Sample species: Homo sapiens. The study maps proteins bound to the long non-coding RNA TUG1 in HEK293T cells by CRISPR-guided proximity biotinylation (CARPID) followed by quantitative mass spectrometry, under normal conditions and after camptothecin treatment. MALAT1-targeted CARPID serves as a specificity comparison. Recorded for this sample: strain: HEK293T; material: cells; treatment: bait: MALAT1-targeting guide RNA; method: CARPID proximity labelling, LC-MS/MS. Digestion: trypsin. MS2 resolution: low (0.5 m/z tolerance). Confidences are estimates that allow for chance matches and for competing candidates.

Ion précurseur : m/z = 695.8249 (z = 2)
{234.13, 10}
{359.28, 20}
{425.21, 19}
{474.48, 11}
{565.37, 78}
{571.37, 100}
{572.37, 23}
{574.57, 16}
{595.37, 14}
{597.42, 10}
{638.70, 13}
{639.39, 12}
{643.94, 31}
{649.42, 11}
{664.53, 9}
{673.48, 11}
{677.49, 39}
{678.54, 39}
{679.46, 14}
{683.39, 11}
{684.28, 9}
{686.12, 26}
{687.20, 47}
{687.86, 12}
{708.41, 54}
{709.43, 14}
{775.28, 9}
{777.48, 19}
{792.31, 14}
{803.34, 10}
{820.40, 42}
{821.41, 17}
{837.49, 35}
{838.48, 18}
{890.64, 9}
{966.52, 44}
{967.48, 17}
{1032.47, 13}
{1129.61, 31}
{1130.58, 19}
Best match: NFYQ(+0.98)EHPDLAR, probability 95%
Mods: deamidation on Q4
Precursor mass error: +2.8 ppm
Explained intensity: 65%
Bonds covered: 6 of 10
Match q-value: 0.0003
Source protein: Probable ATP-dependent RNA helicase DDX5 (DDX5, P17844)
Location: 57-67
Precursor neutral mass: 1389.635 Da
Ion assignments:
mz,ion
359.28,y3
571.37,y5
708.41,y6
837.49,y7
966.52,y8
1129.61,y9
565.37,y9 2+
425.21,b3
683.39,b5
820.40,b6
1032.47,b8
803.34,b6-NH3
234.13,a2
687.20,precursor-H2O 2+
572.37,y5 isotope
709.43,y6 isotope
821.41,b6 isotope
838.48,y7 isotope
967.48,y8 isotope
1130.58,y9 isotope